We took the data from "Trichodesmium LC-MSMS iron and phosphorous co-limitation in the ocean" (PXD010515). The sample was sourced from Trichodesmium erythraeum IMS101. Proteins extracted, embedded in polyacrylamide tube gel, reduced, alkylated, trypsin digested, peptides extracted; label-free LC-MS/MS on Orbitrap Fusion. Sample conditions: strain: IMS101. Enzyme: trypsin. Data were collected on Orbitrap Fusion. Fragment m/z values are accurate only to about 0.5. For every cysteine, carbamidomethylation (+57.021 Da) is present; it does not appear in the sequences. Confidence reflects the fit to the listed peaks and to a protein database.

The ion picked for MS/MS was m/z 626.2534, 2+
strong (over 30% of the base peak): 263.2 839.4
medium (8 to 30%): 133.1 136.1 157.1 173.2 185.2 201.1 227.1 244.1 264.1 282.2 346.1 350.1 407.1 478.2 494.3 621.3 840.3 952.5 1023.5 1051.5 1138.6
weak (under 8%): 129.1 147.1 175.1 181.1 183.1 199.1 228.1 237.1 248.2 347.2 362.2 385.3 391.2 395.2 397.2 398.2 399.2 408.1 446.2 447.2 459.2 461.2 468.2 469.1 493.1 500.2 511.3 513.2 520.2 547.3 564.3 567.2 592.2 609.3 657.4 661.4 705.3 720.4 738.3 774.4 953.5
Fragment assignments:
ion	m/z
y2+	263.2
y3+	350.1
y4+	513.2
y6+	774.4
b2+	244.1
b3+	407.1
b4+	478.2
b2-NH3+	227.1
b4-NH3+	461.2
Y immonium	136.1
b3+ isotope	408.1
Call: DQYACTYSPF (99%)
Modified residues: only the fixed ones
Formula: C56H74N12O19S
Precursor mass error: +0.7 ppm
Share of listed intensity explained: 37%
Bonds covered: 6 of 9
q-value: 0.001
Protein match: Carbohydrate-selective porin OprB (Tery_1234, Q116J0)
Residues: 393-402
Organism: Trichodesmium erythraeum
Measured neutral mass: 1250.492 Da
Peptide ends: one end was not made by the enzyme